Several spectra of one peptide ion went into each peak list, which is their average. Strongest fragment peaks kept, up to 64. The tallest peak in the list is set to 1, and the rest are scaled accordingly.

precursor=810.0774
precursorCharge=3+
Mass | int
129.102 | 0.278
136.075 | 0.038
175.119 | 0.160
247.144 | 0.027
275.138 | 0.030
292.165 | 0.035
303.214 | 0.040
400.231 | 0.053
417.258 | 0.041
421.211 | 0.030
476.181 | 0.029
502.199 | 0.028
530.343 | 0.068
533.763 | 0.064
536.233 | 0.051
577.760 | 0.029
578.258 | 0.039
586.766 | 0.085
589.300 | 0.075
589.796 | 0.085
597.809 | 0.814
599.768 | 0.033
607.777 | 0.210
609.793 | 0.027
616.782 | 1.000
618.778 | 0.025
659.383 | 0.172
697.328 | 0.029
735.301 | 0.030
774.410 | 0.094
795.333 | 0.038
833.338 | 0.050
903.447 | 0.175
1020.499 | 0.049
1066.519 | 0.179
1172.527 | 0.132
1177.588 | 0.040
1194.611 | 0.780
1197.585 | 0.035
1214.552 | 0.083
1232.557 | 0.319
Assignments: {"136.075": "imm(Y)", "175.119": "y1", "292.165": "int. KY", "303.214": "y2", "400.231": "y3-NH3", "417.258": "y3", "421.211": "int. KYE", "530.343": "y4", "533.763": "y8 2+", "536.233": "int. KYED", "589.300": "y9-NH3 2+", "589.796": "y9-NH3 2+ M+1", "597.809": "y9 2+", "659.383": "y5", "774.410": "y6", "903.447": "y7", "1066.519": "y8", "1177.588": "y9-NH3", "1194.611": "y9"}
Peptide call: MQDLVEDFKKKYEDEINKR - very high, 99%
Mods: none; Monoisotopic mass: 2427.2104 Da; Explained intensity: 53%; Cleavages seen: 9 of 18; Organism: Homo sapiens; Residues whose order the peaks leave open: M1-K10

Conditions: Sample species: Homo sapiens. Which fragmentation method? HCD.